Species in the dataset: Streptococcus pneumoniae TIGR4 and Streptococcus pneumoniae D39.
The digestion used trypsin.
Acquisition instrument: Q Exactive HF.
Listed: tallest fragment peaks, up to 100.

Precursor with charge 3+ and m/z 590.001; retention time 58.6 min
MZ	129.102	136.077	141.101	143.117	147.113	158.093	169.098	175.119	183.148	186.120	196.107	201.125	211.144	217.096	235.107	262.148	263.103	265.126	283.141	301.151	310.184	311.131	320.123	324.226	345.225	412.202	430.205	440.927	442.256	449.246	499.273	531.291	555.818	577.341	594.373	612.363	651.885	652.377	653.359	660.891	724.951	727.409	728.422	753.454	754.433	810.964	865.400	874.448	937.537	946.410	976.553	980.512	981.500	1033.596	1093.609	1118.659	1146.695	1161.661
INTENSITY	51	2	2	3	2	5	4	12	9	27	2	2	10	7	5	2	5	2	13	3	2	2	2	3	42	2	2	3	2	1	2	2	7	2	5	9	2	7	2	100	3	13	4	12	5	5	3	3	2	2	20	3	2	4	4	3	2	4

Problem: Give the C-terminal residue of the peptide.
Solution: Arginine [R].

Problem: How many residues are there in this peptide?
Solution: Its length is 16 residues.

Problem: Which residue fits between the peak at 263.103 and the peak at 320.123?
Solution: Subtraction gives 57.020, which matches the residue mass of glycine (G) (57.021).

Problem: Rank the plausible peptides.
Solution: FDGKPLINRPVADGIR
Probability correct: 99%
Next best: nothing close

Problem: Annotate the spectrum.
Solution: 175.119 [y1 +R] | 345.225 [y3 +GI] | 531.291 [y5 +AD] | 727.409 [y7 +PV] | 442.256 [y8²⁺ +R] | 499.273 [y9²⁺ +N] | 555.818 [y10²⁺ +I] | 612.363 [y11²⁺ +L] | 660.891 [y12²⁺ +P] | 724.951 [y13²⁺ +K] | 753.454 [y14²⁺ +G] | 810.964 [y15²⁺ +D] | 263.103 [b2 +FD] | 320.123 [b3 +G] | 158.093 [y1-NH3] | 980.512 [y9-NH3] | 1093.609 [y10-NH3] | 651.885 [y12-H2O²⁺] | 652.377 [y12-NH3²⁺] | 430.205 [b4-H2O] | 235.107 [a2] | 183.148 [int(PL-CO)] | 211.144 [int(PL)] | 301.151 [int(DGK)] | 324.226 [int(PLI)] | 594.373 [int(PLINR)]

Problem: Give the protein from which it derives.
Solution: PTS system, fructose specific IIABC components (SPD_0773, A0A0H2ZN94, Streptococcus pneumoniae), residues 237 to 252.